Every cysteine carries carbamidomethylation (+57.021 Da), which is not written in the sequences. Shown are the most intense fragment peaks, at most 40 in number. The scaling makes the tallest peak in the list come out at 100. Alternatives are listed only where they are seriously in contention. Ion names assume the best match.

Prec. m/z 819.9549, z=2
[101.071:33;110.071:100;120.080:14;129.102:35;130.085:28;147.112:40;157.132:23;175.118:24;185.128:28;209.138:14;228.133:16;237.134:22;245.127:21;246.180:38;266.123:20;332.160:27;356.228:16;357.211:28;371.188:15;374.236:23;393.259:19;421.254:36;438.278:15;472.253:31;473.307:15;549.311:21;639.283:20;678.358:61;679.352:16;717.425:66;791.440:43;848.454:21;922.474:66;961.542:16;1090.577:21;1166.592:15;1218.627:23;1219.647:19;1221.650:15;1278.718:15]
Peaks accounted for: 101.07 [immonium Q]; 110.07 [immonium H]; 120.08 [immonium F]; 129.10 [y(1)-H2O]; 130.09 [y(1)-NH3]; 147.11 [y(1)]; 157.13 [a(2)]; 185.13 [b(2)]; 209.14 [int. VH-CO]; 228.13 [int. VQ]; 237.13 [int. VH]; 245.13 [int. PF]; 246.18 [y(2)]; 266.12 [int. HQ]; 356.23 [y(3)-H2O]; 357.21 [y(3)-NH3]; 371.19 [int. QEL]; 374.24 [y(3)]; 393.26 [a(4)]; 421.25 [b(4)]; 472.25 [int. PFVQ]; 473.31 [y(4)]; 549.31 [b(5)]; 678.36 [b(6)]; 717.43 [y(6)]; 791.44 [b(7)]; 848.45 [y(7)]; 922.47 [b(8)]; 961.54 [y(8)]; 1090.58 [y(9)]; 1166.59 [b(10)]; 1218.63 [y(10)]
Top candidate: AIVHQELMPFVQVK
Confidence in the match: 99%
Could also be: none
Mods: none
Elemental formula: C76H123N19O19S
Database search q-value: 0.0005
Neutral mass: 1637.895 Da
Order taken from the database: A1-I2, V3-H4, P9-F10

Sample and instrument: Peptides were produced with trypsin as the protease. Mass spectrometer used: Q Exactive HF-X.